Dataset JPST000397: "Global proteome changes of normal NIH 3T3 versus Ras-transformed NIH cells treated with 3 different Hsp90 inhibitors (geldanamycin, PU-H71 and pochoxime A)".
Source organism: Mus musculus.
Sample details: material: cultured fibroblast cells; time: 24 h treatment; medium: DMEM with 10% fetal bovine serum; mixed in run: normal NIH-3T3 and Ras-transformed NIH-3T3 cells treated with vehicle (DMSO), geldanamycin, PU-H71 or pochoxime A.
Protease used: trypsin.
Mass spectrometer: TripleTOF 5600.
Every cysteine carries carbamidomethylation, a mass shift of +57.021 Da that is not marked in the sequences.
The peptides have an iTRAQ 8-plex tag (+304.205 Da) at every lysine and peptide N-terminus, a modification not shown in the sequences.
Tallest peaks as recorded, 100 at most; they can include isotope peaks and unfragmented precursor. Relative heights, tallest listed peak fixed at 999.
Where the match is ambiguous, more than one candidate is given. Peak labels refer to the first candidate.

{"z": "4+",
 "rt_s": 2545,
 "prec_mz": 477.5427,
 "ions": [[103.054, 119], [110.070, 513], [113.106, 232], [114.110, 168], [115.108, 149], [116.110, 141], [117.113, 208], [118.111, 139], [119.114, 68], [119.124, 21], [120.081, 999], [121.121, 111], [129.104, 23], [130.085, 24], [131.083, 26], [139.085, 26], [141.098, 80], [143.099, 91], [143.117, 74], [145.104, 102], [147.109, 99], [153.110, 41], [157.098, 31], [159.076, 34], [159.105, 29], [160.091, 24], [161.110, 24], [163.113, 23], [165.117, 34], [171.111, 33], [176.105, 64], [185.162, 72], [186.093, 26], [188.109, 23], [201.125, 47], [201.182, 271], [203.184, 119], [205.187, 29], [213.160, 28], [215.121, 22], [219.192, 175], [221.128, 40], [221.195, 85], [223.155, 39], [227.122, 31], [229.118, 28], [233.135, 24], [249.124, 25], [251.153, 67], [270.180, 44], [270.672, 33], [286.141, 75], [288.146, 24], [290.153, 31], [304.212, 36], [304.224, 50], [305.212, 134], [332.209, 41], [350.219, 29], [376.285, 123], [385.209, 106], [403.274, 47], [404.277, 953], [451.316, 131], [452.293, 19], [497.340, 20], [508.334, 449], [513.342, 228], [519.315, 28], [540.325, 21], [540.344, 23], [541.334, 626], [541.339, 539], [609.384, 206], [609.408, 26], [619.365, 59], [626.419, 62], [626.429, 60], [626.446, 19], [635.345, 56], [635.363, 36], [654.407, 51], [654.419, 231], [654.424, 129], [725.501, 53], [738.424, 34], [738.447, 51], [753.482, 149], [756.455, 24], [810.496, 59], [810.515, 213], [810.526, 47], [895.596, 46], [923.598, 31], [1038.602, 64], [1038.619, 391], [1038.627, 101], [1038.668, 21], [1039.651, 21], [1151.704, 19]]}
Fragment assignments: 110.07 immonium H, 113.11 reporter, 114.11 reporter, 115.11 reporter, 116.11 reporter, 117.11 reporter, 118.11 reporter, 119.11 reporter, 121.12 reporter, 143.12 internal GI-CO, 157.10 internal VG, 159.08 internal TG, 171.11 internal GI, 213.16 internal LV, 221.13 internal FT-CO, 229.12 internal ID, 249.12 internal FT, 270.18 internal LVG, 286.14 internal GID, 305.21 cleaved tag, 350.22 internal HLV, 376.29 a1, 385.21 internal VGID, 404.28 b1, 451.32 y1, 508.33 y2, 513.34 a2, 540.33 y7-H2O(2+), 541.34 b2, 609.38 y3, 626.43 a3, 654.42 b3, 738.45 y4-H2O, 753.48 b4, 756.46 y4, 810.52 b5, 895.60 a6, 923.60 b6, 1038.63 b7, 1151.70 b8
Candidate peptides:
  VHLVGIDIFTGK | almost certain
Matched intensity: 54% | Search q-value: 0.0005 | Precursor neutral mass: 1906.142 Da